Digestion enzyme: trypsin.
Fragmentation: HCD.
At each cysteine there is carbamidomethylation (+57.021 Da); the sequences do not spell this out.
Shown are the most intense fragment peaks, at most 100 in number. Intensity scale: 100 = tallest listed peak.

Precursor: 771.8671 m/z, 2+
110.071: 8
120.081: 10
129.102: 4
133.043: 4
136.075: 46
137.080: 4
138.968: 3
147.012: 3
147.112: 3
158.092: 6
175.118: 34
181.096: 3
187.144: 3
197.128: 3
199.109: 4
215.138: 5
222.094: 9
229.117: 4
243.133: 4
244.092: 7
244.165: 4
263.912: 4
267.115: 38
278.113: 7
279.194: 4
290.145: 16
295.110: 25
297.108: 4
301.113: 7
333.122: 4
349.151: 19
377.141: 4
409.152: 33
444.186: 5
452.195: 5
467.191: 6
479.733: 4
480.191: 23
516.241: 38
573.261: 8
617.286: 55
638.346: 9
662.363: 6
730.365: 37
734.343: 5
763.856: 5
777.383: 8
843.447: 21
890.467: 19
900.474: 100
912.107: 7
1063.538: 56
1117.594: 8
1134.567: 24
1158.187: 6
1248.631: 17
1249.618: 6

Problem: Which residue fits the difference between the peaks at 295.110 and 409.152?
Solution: A residue mass of 114.043, that of asparagine (N), matches the observed gap of 114.042.

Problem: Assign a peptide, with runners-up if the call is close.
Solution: {"MYNAYGLITPEDR": "very high"}

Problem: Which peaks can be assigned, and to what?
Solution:
- y1, 175.12
- y2, 290.15
- y4, 516.24
- y5, 617.29
- y6, 730.37
- y7, 843.45
- y8, 900.47
- y9, 1063.54
- y10, 1134.57
- b2, 295.11
- b3, 409.15
- b4, 480.19
- y1-NH3, 158.09
- a2, 267.12
- a4, 452.20
- internal TP-H2O, 181.10
- internal IT-CO, 187.14
- internal IT-H2O, 197.13
- internal TP, 199.11
- internal IT, 215.14
- internal YN, 278.11
- internal YNA, 349.15
- imm Y, 136.08
- imm Y iso1, 137.08

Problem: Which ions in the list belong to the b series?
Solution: b2, b3 and b4.

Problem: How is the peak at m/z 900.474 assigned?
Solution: m/z 900.474 is labelled y8, which refers to the last 8 residues (GLITPEDR), charge 1+.

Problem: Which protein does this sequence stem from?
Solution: Lysine-specific demethylase 3A (KDM3A, Q9Y4C1), residues 1100 to 1112.